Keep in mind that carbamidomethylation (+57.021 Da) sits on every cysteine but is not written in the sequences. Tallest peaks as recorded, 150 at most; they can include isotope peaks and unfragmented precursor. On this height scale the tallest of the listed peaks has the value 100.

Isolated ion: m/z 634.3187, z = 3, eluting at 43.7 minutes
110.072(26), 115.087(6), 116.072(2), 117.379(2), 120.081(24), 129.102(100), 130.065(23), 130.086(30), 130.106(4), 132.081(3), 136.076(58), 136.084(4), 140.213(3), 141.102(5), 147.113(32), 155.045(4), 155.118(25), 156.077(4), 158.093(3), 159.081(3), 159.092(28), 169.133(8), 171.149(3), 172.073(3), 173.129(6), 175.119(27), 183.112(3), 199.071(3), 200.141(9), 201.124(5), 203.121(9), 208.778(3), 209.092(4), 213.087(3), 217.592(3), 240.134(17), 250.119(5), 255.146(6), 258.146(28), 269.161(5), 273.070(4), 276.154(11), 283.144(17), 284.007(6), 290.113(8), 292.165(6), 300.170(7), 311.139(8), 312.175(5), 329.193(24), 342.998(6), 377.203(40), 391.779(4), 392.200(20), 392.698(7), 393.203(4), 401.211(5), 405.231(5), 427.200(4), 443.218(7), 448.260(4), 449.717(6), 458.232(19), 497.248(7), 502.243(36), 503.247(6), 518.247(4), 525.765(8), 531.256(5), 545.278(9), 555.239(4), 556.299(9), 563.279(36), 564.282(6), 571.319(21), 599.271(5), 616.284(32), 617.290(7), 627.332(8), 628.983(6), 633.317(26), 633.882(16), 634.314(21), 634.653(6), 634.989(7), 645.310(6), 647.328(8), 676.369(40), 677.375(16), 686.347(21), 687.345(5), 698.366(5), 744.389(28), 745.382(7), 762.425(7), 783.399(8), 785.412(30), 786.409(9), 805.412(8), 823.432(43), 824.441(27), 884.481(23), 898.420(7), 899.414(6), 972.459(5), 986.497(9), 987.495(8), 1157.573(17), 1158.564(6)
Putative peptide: VMRDNKGNYFLWTEK, 0.99
Mods: none
Source protein: GRB2-related adapter protein 2 (GRAP2, O75791)
Organism: Homo sapiens
Measured neutral mass: 1899.934 Da
Order not fixed by the main ion series: V1-D4
Peak labels: {"147.11": "y1", "276.15": "y2", "377.20": "y3", "563.28": "y4", "676.37": "y5", "823.43": "y6", "986.50": "y7", "1157.57": "y9", "502.24": "b4", "616.28": "b5", "744.39": "b6", "401.21": "b7^2", "458.23": "b8^2", "129.10": "y1-18", "130.09": "y1-17", "258.15": "y2-18", "545.28": "y4-18", "805.41": "y6-18", "599.27": "b5-17", "783.40": "b7-18", "392.20": "b7-18^2", "898.42": "b8-17", "449.72": "b8-17^2", "531.26": "b9-17^2", "203.12": "a2", "634.31": "precursor^3", "172.07": "int GN", "283.14": "int YF-28", "300.17": "int LW", "311.14": "int YF", "120.08": "imm F", "136.08": "imm Y", "159.09": "imm W", "130.11": "y1-18+i", "392.70": "b7-18^2+i", "393.20": "b7-18^2+2i", "503.25": "b4+i", "564.28": "y4+i", "617.29": "b5+i", "634.65": "precursor^3+i", "634.99": "precursor^3+2i", "677.38": "y5+i", "824.44": "y6+i", "987.50": "y7+i"}

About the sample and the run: The sample was taken from Homo sapiens. Digested with trypsin. Peptide fragmentation: HCD.